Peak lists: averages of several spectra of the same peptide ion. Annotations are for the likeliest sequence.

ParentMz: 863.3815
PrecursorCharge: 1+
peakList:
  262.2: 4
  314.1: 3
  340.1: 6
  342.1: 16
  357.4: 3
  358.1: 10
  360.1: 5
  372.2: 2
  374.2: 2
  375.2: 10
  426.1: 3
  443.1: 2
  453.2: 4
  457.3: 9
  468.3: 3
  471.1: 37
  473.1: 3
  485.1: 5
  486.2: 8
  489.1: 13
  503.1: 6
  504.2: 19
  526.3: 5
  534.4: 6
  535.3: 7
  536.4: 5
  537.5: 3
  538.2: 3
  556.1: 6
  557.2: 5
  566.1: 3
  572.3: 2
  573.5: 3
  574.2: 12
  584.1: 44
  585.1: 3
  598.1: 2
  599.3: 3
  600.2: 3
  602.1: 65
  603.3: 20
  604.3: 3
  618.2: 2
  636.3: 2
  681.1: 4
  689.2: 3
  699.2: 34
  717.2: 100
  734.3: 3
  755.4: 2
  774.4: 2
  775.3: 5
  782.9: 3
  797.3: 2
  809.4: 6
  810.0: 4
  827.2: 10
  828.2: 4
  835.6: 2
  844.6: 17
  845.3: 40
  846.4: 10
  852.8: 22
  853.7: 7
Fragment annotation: 375.2 (y3), 504.2 (y4), 489.1 (b4), 602.1 (b5), 717.2 (b6), 358.1 (y3-NH3), 471.1 (b4-H2O), 584.1 (b5-H2O), 699.2 (b6-H2O), 574.2 (a5), 845.3 (parent-H2O), 585.1 (b5-H2O 13C)
Suggested sequence: EMVELDQ
Probability: 0.99
Formula: C35H58N8O15S | Calculated mass: 862.3742 Da | Intensity explained: 59% | Taxon: Escherichia coli | Residues the ladder does not order: E1-V3

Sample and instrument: Sample origin: Escherichia coli. Fragmentation method: CID. MS2 resolution: low (0.5 m/z tolerance).